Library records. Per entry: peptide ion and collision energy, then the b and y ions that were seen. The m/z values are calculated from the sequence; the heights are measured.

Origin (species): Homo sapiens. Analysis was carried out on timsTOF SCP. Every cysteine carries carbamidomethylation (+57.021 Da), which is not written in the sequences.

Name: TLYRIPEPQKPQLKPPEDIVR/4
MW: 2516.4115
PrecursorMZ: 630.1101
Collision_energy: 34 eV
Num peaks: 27
267.66 33 b(4)^2
324.20 49 b(5)^2
364.70 74 y(6)^2
372.72 66 b(6)^2
387.27 45 y(3)
413.23 100 y(7)^2
477.27 55 y(8)^2
502.30 50 y(4)
534.30 34 b(4)
597.85 50 y(10)^2
631.34 58 y(5)
646.37 62 y(11)^2
647.39 24 b(5)
662.37 44 b(11)^2
710.42 43 y(12)^2
726.40 51 b(12)^2
728.39 77 y(6)
774.45 45 y(13)^2
822.98 40 y(14)^2
825.45 23 y(7)
846.99 46 b(14)^2
873.48 26 b(7)
887.50 4 y(15)^2
953.54 43 y(8)
970.54 31 b(8)
1070.62 19 y(18)^2
1098.59 28 b(9)

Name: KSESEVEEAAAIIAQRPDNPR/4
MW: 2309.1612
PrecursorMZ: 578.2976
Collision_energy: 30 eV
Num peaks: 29
272.17 11 y(2)
345.18 16 b(3)
377.70 24 y(6)^2
386.21 18 y(3)
395.18 22 b(7)^2
441.73 26 y(7)^2
459.71 19 b(8)^2
477.25 54 y(8)^2
495.22 21 b(9)^2
501.24 11 y(4)
530.74 21 b(10)^2
533.79 32 y(9)^2
561.25 21 b(5)
566.26 22 b(11)^2
590.33 69 y(10)^2
598.29 12 y(5)
625.85 100 y(11)^2
660.32 39 b(6)
661.37 64 y(12)^2
679.35 2 b(13)^2
696.89 36 y(13)^2
761.41 51 y(14)^2
789.36 30 b(7)
825.93 18 y(15)^2
918.41 22 b(8)
989.44 11 b(9)
1060.48 8 b(10)
1066.58 6 y(9)
1131.52 12 b(11)

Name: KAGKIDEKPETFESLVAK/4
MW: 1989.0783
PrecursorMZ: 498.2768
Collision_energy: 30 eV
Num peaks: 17
249.67 45 b(5)^2
317.22 55 y(3)
385.26 100 b(4)
430.30 65 y(4)
435.76 69 b(8)^2
498.34 58 b(5)
517.33 63 y(5)
599.33 85 b(11)^2
613.37 54 b(6)
646.38 72 y(6)
737.38 74 b(13)^2
742.41 21 b(7)
780.90 79 b(14)^2
793.45 65 y(7)
837.44 32 b(15)^2
870.50 60 b(8)
894.49 24 y(8)

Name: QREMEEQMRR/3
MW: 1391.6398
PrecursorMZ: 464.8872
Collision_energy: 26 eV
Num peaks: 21
285.17 14 b(2)
295.66 21 y(4)^2
331.22 16 y(2)
337.65 31 b(5)^2
360.18 60 y(5)^2
402.17 37 b(6)^2
414.21 52 b(3)
424.71 47 y(6)^2
462.26 19 y(3)
466.20 22 b(7)^2
490.23 41 y(7)^2
531.72 2 b(8)^2
545.25 37 b(4)
554.75 100 y(8)^2
590.32 20 y(4)
609.77 46 b(9)^2
632.80 15 y(9)^2
674.29 66 b(5)
719.36 12 y(5)
803.34 48 b(6)
931.39 15 b(7)

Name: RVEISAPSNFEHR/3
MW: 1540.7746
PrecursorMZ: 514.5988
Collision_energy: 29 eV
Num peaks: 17
312.18 23 y(2)
351.67 28 y(5)^2
385.22 18 b(3)
441.22 31 y(3)
443.71 46 y(7)^2
479.23 34 y(8)^2
498.30 26 b(4)
585.34 31 b(5)
588.29 25 y(4)
656.37 100 b(6)
684.34 21 b(12)^2
702.33 45 y(5)
753.43 34 b(7)
789.36 28 y(6)
840.46 28 b(8)
886.42 36 y(7)
954.50 25 b(9)

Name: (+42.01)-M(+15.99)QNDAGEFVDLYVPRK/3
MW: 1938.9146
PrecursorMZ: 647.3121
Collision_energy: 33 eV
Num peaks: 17
388.24 22 y(6)^2
400.27 100 y(3)
499.34 37 y(4)
547.18 29 b(4)
568.83 45 y(9)^2
618.22 32 b(5)
661.86 38 y(11)^2
662.40 53 y(5)
697.38 32 y(12)^2
754.89 28 y(13)^2
775.48 31 y(6)
804.28 18 b(7)
875.94 9 y(15)^2
890.51 29 y(7)
989.58 26 y(8)
1136.65 7 y(9)
1322.71 10 y(11)

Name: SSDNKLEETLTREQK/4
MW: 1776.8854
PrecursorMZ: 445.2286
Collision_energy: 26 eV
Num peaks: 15
275.17 82 y(2)
331.19 17 y(5)^2
404.14 79 b(4)
438.25 99 y(7)^2
502.77 64 y(8)^2
532.24 68 b(5)
567.29 100 y(9)^2
609.80 19 b(11)^2
623.84 71 y(10)^2
661.36 71 y(5)
687.88 79 y(11)^2
774.36 88 b(7)
774.45 57 y(6)
802.42 77 y(13)^2
875.49 96 y(7)

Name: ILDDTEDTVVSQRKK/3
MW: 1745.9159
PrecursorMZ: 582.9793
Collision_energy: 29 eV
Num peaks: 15
323.70 48 y(5)^2
342.20 30 b(3)
457.23 30 b(4)
530.81 58 y(9)^2
558.28 25 b(5)
559.37 28 y(4)
595.33 56 y(10)^2
645.85 47 y(11)^2
646.40 33 y(5)
703.37 39 y(12)^2
745.47 48 y(6)
760.88 100 y(13)^2
817.42 52 y(14)^2
945.58 18 y(8)
1060.61 48 y(9)

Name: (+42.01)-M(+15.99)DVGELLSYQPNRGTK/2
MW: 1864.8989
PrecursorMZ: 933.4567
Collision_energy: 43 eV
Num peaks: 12
305.08 100 b(2)
404.15 77 b(3)
461.17 80 b(4)
461.28 59 y(4)
590.21 60 b(5)
672.38 47 y(6)
703.30 80 b(6)
800.44 80 y(7)
963.50 26 y(8)
1050.53 8 y(9)
1163.62 45 y(10)
1276.70 8 y(11)

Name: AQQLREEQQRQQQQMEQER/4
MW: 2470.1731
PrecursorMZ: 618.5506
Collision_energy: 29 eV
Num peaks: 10
281.14 48 y(4)^2
432.22 100 y(3)
561.26 42 y(4)
692.30 28 y(5)
698.36 40 b(11)^2
762.39 92 b(12)^2
820.36 72 y(6)
826.42 52 b(13)^2
890.45 56 b(14)^2
937.92 53 y(14)^2